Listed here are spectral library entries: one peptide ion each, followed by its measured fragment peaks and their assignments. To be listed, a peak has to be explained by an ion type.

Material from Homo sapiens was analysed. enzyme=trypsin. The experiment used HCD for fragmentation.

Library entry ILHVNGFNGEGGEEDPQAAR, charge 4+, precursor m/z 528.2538
110.072 10 imm H
115.051 5 int. GG
120.081 17 imm F
158.092 5 y1-NH3
159.076 4 int. GE-CO
169.061 2 int. GE-H2O
172.072 4 int. NG
175.119 23 y1
187.071 15 int. GE
198.124 2 int. PQ-CO
199.181 3 a2
209.139 2 int. HV-CO
226.118 16 int. PQ
229.129 3 y2-NH3
237.134 4 int. HV
241.082 11 int. EE-H2O
244.093 9 int. GEG
246.156 13 y2
251.150 4 int. LH
259.092 5 int. EE
263.142 17 y5-NH3 2+
271.141 2 int. VNG
271.656 52 y5 2+
297.155 4 int. PQA
298.103 3 int. GEE-H2O
300.166 2 y3-NH3
301.113 2 int. NGE
316.114 3 int. GEE
317.193 47 y3
319.140 2 int. NGF
346.223 2 b3-H2O
350.220 2 int. LHV
351.175 2 int. HVN
364.234 14 b3
368.192 2 int. PQAA
373.135 2 int. EGGE
408.199 2 int. HVNG
427.241 7 y4-H2O
428.225 18 y4-NH3
435.309 2 a4
445.252 32 y4
463.303 5 b4
464.260 2 int. LHVN
525.279 5 y5-NH3
542.305 100 y5
577.348 4 b5
617.343 3 b6-NH3
634.367 8 b6
657.330 9 y6
753.440 3 a7
764.409 2 b7-NH3
781.436 7 b7
786.372 5 y7
895.486 3 b8
952.507 4 b9
1029.467 2 y10
1064.518 2 b10-NH3
Estimated confidence: 99%

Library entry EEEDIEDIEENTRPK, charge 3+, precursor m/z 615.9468
102.055 100 a1
129.102 61 y1-H2O
130.087 37 y1-NH3
147.113 72 y1
231.097 39 a2
241.082 82 b2-H2O
244.165 26 y2
259.092 18 b2
340.153 12 int. EDI-H2O
358.160 30 int. EDI
370.124 14 b3-H2O
428.217 13 y7-H2O 2+
437.225 15 y7 2+
473.188 7 int. DIED
485.153 29 b4-H2O
493.768 26 y8 2+
501.315 10 y4
542.770 6 y9-NH3 2+
551.280 53 y9 2+
606.798 48 y10-H2O 2+
672.344 45 y11 2+
729.857 58 y12 2+
744.400 45 y6
785.373 24 y13-H2O 2+
794.378 30 y13 2+
873.447 63 y7
986.518 19 y8
1101.549 28 y9
1230.602 22 y10
Estimated confidence: 90%